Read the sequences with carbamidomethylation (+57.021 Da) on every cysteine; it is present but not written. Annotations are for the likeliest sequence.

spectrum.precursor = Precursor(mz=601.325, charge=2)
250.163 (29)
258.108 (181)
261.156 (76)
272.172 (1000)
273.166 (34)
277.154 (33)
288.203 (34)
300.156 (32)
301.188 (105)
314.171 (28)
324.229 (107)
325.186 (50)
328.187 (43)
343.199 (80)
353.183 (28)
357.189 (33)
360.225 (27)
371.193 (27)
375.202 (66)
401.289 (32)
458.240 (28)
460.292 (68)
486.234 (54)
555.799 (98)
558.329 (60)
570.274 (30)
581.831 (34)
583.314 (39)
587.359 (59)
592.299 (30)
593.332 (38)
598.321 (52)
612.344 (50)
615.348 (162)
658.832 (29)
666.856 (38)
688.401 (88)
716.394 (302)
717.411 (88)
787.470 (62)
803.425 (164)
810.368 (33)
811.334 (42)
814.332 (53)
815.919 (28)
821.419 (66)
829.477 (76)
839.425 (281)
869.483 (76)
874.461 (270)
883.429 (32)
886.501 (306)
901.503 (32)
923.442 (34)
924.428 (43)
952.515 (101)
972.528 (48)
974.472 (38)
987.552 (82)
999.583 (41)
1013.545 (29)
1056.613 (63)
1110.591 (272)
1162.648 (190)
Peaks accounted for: 288.203: y2 +LR | 587.359: y5 +GIE | 688.401: y6 +T | 803.425: y7 +D | 874.461: y8 +A | 987.552: y9 +I | 328.187: b3 +DVI
Best hit: DVIADTGIELR
Confidence: probable, 90%
PTMs: none
Molecular formula: C51H88N14O19
Share of listed intensity explained: 13%
Backbone bonds with an ion: 6 of 10
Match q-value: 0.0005
From protein: Response regulator (MXAN_6012, Q1CZM6)
Position in protein: 22-32
Species: Myxococcus xanthus
Precursor neutral mass: 1200.635 Da
Probable co-eluting peptide: EAGLPLLPGSPGTVKDPR (3+), giving 258.108: b3 | 272.172: y2 | 371.193: b4 | 869.483: y8 | 1013.545: y10 | 1110.591: y11

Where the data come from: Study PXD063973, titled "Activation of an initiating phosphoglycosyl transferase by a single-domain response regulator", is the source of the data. The sample was prepared from Myxococcus xanthus DK 1622. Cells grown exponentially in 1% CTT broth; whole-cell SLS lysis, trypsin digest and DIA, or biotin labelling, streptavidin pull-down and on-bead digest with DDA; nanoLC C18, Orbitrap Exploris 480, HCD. Sample details: strain: DK1622 background; material: cells. Cleaved with trypsin. The spectra come from Orbitrap Exploris 480, and fragmentation was by HCD.